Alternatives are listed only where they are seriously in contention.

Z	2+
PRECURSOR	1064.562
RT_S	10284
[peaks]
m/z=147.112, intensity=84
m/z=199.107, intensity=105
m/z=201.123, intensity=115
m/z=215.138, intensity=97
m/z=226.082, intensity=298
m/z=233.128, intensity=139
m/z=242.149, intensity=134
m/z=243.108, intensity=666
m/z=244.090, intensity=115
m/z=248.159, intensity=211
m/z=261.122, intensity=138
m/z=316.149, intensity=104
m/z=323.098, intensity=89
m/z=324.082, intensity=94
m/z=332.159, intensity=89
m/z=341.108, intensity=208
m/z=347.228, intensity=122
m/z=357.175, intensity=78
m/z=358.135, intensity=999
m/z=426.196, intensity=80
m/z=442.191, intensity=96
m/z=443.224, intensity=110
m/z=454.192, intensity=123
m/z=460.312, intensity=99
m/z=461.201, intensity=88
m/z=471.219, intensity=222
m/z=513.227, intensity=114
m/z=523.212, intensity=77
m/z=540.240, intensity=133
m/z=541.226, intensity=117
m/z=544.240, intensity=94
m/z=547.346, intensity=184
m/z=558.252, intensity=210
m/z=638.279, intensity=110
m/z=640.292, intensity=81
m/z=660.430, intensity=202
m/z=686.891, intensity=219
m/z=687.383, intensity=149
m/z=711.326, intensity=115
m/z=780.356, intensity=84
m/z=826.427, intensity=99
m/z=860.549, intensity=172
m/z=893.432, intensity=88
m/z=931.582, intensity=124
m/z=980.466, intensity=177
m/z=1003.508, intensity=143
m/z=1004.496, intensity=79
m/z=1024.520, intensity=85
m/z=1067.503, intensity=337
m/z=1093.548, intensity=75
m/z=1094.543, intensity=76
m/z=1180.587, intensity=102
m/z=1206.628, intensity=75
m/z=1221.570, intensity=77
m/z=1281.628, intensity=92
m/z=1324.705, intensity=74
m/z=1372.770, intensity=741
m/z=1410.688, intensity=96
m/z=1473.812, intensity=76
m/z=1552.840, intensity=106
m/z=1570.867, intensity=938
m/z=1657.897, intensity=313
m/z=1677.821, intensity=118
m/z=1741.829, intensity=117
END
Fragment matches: 147.112 y1+; 248.159 y2+; 347.228 y3+; 460.312 y4+; 547.346 y5+; 660.430 y6+; 860.549 y8+; 931.582 y9+; 1372.770 y13+; 686.891 y13++; 1473.812 y14+; 1570.867 y15+; 1657.897 y16+; 243.108 b2+; 358.135 b3+; 471.219 b4+; 558.252 b5+; 1552.840 y15-H2O+; 226.082 b2-NH3+; 341.108 b3-NH3+; 454.192 b4-NH3+; 540.240 b5-H2O+; 541.226 b5-NH3+; 638.279 b6-NH3+; 443.224 a4+; 199.107 int PT; 201.123 int LS; 316.149 int DLS; 357.175 int QDL; 442.191 int PSEQ; 513.227 int PSEQA; 640.292 int PTPSEQ
Top hit: NQDLSPTPSEQASILSLVTK
Conf.: 99%
Share of listed intensity explained: 68% | Organism: Danio rerio | Observed mass: 2127.109 Da | Residues the ladder does not order: N1-Q2, P8-Q11, S13-I14

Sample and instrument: Origin (species): Danio rerio. The sample: material: whole brain homogenate. Proteolysis: trypsin. Tandem mass spectra were obtained on Q Exactive.